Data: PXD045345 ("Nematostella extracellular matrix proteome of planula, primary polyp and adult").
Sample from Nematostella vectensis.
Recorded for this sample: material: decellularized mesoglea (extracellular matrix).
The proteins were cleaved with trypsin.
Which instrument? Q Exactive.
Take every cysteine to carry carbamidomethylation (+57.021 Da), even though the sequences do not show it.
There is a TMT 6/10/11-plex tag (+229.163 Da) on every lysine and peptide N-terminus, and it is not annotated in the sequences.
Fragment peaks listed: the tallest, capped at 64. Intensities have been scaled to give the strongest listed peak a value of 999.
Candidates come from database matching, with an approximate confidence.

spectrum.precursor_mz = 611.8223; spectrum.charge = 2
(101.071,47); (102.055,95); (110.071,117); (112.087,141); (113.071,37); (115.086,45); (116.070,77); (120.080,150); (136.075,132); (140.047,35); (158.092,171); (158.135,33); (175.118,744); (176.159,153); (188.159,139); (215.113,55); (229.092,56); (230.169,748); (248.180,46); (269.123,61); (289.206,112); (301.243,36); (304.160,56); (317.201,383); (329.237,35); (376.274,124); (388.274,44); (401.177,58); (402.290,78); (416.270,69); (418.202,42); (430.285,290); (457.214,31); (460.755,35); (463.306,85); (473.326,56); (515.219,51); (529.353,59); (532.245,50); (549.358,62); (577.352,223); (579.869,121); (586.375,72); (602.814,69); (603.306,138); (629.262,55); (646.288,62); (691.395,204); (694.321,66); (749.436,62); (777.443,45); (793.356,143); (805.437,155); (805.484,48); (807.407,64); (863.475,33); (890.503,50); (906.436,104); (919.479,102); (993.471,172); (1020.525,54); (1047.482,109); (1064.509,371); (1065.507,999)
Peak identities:
- 230.169: intact tag
- 175.118: y1
- 317.201: b1
- 430.285: b2
- 577.352: b3
- 691.395: b4
- 158.092: y1-NH3
- 805.437: b5
- 120.080: imm F
- 793.356: y6
- 112.087: imm R-NH3
- 603.306: precursor-NH3++
- 289.206: a1
- 906.436: y7
- 919.479: b6
- 102.055: imm E
- 402.290: a2
- 602.814: precursor-H2O++
- 646.288: y5
- 549.358: a3
- 401.177: y3-NH3
- 229.092: internal-NN
- 304.160: y2
- 629.262: y5-NH3
- 515.219: y4-NH3
- 532.245: y4
- 777.443: a5
- 418.202: y3
Sequence: SLFNNNER
Confidence: high, 99%
Other contenders: none in contention
PTMs: only the fixed ones | Calculated mass: 1221.6305 Da | Explained intensity: 55% | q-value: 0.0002 | Source protein: Importin N-terminal domain-containing protein (NEMVEDRAFT_v1g30364, A7RIM5) | Protein's organism: Nematostella vectensis | Observed mass: 1221.630 Da